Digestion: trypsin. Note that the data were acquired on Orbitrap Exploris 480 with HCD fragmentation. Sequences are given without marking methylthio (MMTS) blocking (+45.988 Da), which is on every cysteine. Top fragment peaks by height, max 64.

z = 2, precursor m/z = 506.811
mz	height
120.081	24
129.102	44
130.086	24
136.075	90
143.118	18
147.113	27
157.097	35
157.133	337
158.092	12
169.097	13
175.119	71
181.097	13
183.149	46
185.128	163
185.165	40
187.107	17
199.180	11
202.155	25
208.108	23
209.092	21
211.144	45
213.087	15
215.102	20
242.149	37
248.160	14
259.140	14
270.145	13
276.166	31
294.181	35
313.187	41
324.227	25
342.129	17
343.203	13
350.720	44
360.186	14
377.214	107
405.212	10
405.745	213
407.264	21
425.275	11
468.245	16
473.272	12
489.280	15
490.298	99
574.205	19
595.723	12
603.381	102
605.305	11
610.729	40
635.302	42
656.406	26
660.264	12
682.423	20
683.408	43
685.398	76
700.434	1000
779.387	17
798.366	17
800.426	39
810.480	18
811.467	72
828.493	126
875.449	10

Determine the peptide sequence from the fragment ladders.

The precursor appears at m/z 506.811 with charge 2+; its neutral mass is 1011.607 Da.

y fragments, read from the C-terminus, starting with one water and one proton (19.018):
y1 175.119: +156.101 = R
y2 276.166: +101.047 = T
y3 377.214: +101.048 = T
y4 490.298: +113.084 = L/I
y5 603.381: +113.083 = L/I
y6 700.434: +97.053 = P
y7 828.493: +128.059 = Q
Subtracting the last y ion from MH+: 184.12 = a gap consistent with A + L/I

Starting from a proton (1.007), the b series reads from the N-terminus:
b2 185.128: +184.121 = a gap consistent with A + L/I
b3 313.187: +128.059 = Q

What the steps support is <184.121>QPLLTTR; they leave the rest open. Each L may be isoleucine.

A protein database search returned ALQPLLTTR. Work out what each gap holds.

184.121 = AL (calculated 184.121)
The whole peptide comes to 1011.608 Da, against 1011.607 measured.

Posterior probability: 0.99
Annotated peaks: 175.12 -> y1, 276.17 -> y2, 377.21 -> y3, 490.30 -> y4, 603.38 -> y5, 700.43 -> y6, 350.72 -> y6++, 828.49 -> y7, 185.13 -> b2, 313.19 -> b3, 158.09 -> y1-NH3, 259.14 -> y2-NH3, 360.19 -> y3-NH3, 473.27 -> y4-NH3, 682.42 -> y6-H2O, 683.41 -> y6-NH3, 810.48 -> y7-H2O, 811.47 -> y7-NH3, 405.75 -> y7-H2O++, 157.13 -> a2, 183.15 -> internal PL-CO, 211.14 -> internal PL, 242.15 -> internal LQ, 324.23 -> internal PLL, 425.28 -> internal PLLT